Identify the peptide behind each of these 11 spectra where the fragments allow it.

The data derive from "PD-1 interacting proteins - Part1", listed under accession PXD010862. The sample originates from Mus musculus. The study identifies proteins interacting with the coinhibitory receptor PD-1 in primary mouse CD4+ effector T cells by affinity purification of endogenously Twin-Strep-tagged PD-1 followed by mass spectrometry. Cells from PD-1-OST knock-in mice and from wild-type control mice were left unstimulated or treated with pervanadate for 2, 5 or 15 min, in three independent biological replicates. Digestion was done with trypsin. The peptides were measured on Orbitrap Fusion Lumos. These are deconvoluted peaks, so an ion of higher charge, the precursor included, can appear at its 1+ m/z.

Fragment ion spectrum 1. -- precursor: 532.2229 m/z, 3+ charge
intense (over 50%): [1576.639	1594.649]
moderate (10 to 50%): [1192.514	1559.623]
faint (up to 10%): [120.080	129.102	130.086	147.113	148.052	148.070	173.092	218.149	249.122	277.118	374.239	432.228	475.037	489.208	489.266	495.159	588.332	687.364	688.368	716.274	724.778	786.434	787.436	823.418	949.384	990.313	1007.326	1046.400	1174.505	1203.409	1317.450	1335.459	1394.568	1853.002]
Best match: EASDPQPEDVDGGLK with a calcium ion in place of two protons (+37.947 Da) (unlocalised), 40% / none of these, 60%
Fragment assignments: 1594.649: prec, 1394.568: y13, 129.102: y1-H2O, 147.113: y1, 1317.450: b13-H2O, 1335.459: b13, 1203.409: b11-H2O, 588.332: y6, 374.239: y4, 1007.326: b9, 130.086: y1-NH3, 173.092: a2, 489.266: y5, 489.208: y14^3

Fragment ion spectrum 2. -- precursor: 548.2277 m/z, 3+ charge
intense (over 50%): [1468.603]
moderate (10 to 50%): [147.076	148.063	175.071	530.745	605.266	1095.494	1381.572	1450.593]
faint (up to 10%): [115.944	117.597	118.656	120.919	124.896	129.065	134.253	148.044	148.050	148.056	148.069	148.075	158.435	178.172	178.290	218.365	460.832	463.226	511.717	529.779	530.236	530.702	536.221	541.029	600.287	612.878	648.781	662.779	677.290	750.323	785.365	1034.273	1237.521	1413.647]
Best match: SSS(+27.99)GSSSSYGQHGSGSR, 35% / none of these, 65%
Fragment assignments: 1468.603: y15, 1450.593: y15-H2O, 175.071: b2, 147.076: a2, 605.266: y12^2, 785.365: y8, 648.781: y13^2, 463.226: y5, 677.290: y14^2, 600.287: y6

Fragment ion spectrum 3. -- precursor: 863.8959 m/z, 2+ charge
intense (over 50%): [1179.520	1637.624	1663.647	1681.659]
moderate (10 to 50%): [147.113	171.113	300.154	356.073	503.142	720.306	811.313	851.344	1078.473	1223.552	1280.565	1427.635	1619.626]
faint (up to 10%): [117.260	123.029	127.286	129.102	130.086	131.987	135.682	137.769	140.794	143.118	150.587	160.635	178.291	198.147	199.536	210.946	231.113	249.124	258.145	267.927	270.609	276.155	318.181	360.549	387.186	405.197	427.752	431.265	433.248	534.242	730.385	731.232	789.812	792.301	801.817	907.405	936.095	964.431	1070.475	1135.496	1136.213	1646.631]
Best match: VAEFTTNLME(+57.02)EEEK, 70% / none of these, 30%
Fragment assignments: 1179.520: y9, 1280.565: y10, 300.154: b3, 851.344: y6, 1427.635: y11, 171.113: b2, 1078.473: y8, 147.113: y1, 720.306: y5, 964.431: y7, 258.145: y2-H2O, 129.102: y1-H2O, 143.118: a2, 276.155: y2, 534.242: y4, 405.197: y3, 387.186: y3-H2O, 130.086: y1-NH3

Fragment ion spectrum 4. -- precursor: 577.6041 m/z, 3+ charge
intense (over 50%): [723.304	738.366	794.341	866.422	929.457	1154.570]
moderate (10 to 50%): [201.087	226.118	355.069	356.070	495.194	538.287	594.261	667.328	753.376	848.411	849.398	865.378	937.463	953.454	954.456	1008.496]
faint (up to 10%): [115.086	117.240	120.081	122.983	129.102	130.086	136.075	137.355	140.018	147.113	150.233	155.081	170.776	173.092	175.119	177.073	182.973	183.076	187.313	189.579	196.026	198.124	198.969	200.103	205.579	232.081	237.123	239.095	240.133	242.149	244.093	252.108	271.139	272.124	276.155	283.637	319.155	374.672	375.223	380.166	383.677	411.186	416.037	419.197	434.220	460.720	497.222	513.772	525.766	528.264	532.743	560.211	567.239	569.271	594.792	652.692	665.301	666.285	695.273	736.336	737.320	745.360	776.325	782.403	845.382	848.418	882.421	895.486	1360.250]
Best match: GH(+57.02)QDVEAAQAEYVEK, 45% / (+57.02)-GHQDVEAAQAEYVEK, 25% / none of these, 30%
Positional isomers that this scan does not fully resolve.
Fragment assignments under the best match: 738.366: y6, 794.341: b7, 866.422: y7, 723.304: b6, 865.378: b8, 849.398: y7-NH3, 667.328: y5, 937.463: y8, 594.261: b5, 201.087: int. EA, 538.287: y4, 495.194: b4, 1008.496: y9, 200.103: int. AQ, 173.092: int. EA-CO, 276.155: y2, 375.223: y3, 136.075: imm(Y), 147.113: y1, 183.076: int. EA-H2O, 380.166: b3, 129.102: y1-H2O, 569.271: y10^2, 776.325: b7-H2O, 532.743: b10^2, 271.139: int. AAQ, 239.095: b4-H2O^2, 272.124: int. EAA, 252.108: b2, 848.418: y7-H2O, 497.222: b9^2, 460.720: y8-NH3^2, 244.093: int. QD, 130.086: y1-NH3

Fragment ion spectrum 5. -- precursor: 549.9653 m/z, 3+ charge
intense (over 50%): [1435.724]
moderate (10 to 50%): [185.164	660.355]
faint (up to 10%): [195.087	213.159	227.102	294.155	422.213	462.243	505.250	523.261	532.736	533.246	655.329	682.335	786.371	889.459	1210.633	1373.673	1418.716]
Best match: LVPELDTVVPLESSK plus a sodium ion in place of a proton (+21.982 Da), site not determined, 40% / none of these, 60%
Fragment assignments: 1435.724: y13, 660.355: y6, 185.164: a2, 213.159: b2, 889.459: b8, 1418.716: y13-NH3, 227.102: int. PE

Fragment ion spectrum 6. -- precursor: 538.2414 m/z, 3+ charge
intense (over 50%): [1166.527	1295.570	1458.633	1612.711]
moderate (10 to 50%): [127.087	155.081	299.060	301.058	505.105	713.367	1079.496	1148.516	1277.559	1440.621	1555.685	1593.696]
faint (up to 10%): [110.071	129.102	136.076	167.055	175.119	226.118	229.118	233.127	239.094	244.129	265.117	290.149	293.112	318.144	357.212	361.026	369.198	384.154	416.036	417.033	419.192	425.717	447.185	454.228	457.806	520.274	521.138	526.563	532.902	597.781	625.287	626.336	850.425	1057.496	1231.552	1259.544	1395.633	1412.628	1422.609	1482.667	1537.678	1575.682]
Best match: GPYESGS(+27.99)GHSSGLGHR, 80% / GPYES(+27.99)GSGHSSGLGHR, 5% / none of these, 15%
Positional isomers that this scan does not fully resolve.
Organism: Homo sapiens
Fragment assignments under the best match: 1458.633: y14, 1166.527: y12, 1295.570: y13, 1612.711: prec, 1555.685: y15, 1277.559: y13-H2O, 1079.496: y11, 155.081: b2, 127.087: a2, 713.367: y7, 1148.516: y12-H2O, 1440.621: y14-H2O, 318.144: b3, 136.076: imm(Y), 447.185: b4, 290.149: a3, 626.336: y6, 1537.678: y15-H2O, 175.119: y1, 293.112: int. YE, 369.198: y3, 419.192: a4, 265.117: int. YE-CO, 110.071: imm(H), 454.228: y9^2, 425.717: y8^2, 850.425: y8

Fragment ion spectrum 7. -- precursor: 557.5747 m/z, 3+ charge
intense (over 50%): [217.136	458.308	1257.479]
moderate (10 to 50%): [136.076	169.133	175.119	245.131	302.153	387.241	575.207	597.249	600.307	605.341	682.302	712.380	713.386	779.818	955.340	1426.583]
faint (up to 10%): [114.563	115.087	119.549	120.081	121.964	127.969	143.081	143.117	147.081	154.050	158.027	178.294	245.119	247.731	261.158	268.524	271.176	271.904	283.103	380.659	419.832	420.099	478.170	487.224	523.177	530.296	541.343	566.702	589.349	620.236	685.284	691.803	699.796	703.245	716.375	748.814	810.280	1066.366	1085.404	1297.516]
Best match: IMGIPEDEQM(+15.99)GLLR plus an iron(III) ion in place of three protons (+52.911 Da), site not determined, 40% / none of these, 60%
Fragment assignments: 458.308: y4, 217.136: a2, 302.153: b3, 245.131: b2, 1426.583: y12, 605.341: y5, 175.119: y1, 716.375: y6-NH3, 541.343: y5-CH4SO, 1066.366: b9, 620.236: y10-NH3^2, 685.284: y11^2, 271.176: y2-NH3

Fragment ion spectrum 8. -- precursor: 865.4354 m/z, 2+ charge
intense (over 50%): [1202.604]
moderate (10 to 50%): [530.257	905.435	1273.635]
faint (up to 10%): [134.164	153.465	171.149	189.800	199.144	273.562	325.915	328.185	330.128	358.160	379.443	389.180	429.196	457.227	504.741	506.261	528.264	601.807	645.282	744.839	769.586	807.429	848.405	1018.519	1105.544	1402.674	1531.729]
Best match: VVEEAPSIFLDPET(+27.99)R, 85% / none of these, 15%
Modified residues: formylation on T14
Intensity explained: 92%
Backbone bonds with an ion: 9 of 14
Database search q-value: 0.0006
Organism: Mus musculus
Fragment assignments: 1202.604: y10, 530.257: y4, 905.435: y7, 1273.635: y11, 429.196: int. VEEA, 171.149: a2, 330.128: int. EEA, 457.227: b4, 199.144: b2, 645.282: y5, 1402.674: y12, 601.807: y10^2, 528.264: b5, 1531.729: y13, 1105.544: y9, 1018.519: y8, 328.185: b3, 358.160: int. VEE, 807.429: b8-H2O

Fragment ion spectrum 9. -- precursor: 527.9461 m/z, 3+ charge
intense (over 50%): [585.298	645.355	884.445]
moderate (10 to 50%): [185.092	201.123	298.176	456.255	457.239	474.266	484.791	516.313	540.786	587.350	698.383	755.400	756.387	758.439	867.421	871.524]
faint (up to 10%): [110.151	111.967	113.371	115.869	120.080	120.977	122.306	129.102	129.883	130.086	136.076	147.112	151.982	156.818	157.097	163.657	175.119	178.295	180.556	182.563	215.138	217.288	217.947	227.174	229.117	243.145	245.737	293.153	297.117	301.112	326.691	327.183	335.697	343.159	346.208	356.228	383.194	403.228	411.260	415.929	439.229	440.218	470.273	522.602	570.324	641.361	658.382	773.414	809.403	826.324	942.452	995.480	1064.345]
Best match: NKLNDLE(-18.01)DALQQAK, 70% / NKLNDLED(-18.01)ALQQAK, 20%
Positional isomers that this scan does not fully resolve.
Organism: Homo sapiens
Fragment assignments under the best match: 585.298: b5, 884.445: y8, 474.266: y4, 756.387: y7-NH3, 457.239: y4-NH3, 201.123: y2-NH3, 755.400: y7-H2O, 698.383: b6, 587.350: y5, 867.421: y8-NH3, 456.255: y4-H2O, 641.361: y6-NH3, 773.414: y7, 129.102: y1-H2O, 293.153: b5^2, 570.324: y5-NH3, 356.228: b3, 243.145: b2, 346.208: y3, 147.112: y1, 229.117: int. DL, 658.382: y6, 995.480: b9, 470.273: b4, 343.159: int. LND, 130.086: y1-NH3

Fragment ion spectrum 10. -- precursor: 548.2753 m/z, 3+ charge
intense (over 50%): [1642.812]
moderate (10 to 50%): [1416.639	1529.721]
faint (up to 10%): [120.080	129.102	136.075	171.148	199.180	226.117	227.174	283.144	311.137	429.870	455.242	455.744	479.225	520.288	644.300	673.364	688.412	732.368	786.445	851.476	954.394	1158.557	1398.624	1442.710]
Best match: no reliable match

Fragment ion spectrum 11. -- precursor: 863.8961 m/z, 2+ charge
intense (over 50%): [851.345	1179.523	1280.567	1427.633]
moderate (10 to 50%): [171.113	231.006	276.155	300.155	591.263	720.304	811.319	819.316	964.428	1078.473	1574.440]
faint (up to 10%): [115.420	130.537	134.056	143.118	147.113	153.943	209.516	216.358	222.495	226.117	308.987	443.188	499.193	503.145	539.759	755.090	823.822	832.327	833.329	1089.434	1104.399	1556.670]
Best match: VAEFTTNLMEE(+57.02)EEK, 35% / VAEFTTNLMEEE(+57.02)EK, 35% / none of these, 30%
Positional isomers that this scan does not fully resolve.
Fragment assignments under the best match: 1280.567: y10, 1179.523: y9, 851.345: y6, 1427.633: y11, 171.113: b2, 300.155: b3, 1078.473: y8, 720.304: y5, 964.428: y7, 591.263: y4, 276.155: y2, 833.329: y6-H2O, 1556.670: y12, 143.118: a2, 147.113: y1